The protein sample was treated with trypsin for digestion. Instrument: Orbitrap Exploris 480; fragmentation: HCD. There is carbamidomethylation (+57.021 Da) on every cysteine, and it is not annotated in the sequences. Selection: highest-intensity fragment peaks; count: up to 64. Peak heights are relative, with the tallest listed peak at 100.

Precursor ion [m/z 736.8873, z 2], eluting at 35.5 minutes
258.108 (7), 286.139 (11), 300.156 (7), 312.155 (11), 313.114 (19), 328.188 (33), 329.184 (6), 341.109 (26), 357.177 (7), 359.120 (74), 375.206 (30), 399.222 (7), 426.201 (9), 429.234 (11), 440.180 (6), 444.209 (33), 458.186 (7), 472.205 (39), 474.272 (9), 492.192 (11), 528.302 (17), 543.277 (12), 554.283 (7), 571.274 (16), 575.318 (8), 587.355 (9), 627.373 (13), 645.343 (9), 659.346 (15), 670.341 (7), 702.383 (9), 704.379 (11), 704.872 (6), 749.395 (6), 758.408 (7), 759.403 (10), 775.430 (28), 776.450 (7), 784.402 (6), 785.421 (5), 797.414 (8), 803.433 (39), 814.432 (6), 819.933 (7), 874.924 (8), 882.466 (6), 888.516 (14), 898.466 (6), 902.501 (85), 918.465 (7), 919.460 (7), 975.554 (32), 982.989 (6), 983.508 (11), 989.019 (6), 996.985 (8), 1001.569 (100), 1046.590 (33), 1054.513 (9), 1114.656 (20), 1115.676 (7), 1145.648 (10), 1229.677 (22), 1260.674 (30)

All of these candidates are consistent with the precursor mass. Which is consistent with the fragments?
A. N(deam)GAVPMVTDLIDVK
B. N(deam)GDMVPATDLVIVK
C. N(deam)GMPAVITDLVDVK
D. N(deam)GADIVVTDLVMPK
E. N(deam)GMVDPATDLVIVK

It's D: N(deam)GADIVVTDLVMPK.

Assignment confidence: confident, 98%
Peak annotations: {"int. ADI": 300.156, "int. DIV": 328.188, "b4-H2O": 341.109, "int. GADI": 357.177, "b4": 359.120, "y3": 375.206, "int. ADIV": 399.222, "int. VTDL": 429.234, "a5": 444.209, "b5": 472.205, "y4": 474.272, "a6": 543.277, "b6": 571.274, "y5": 587.355, "b7": 670.341, "y6": 702.383, "y7-H2O": 785.421, "y7": 803.433, "y8": 902.501, "y9": 1001.569, "y10": 1114.656, "y11": 1229.677}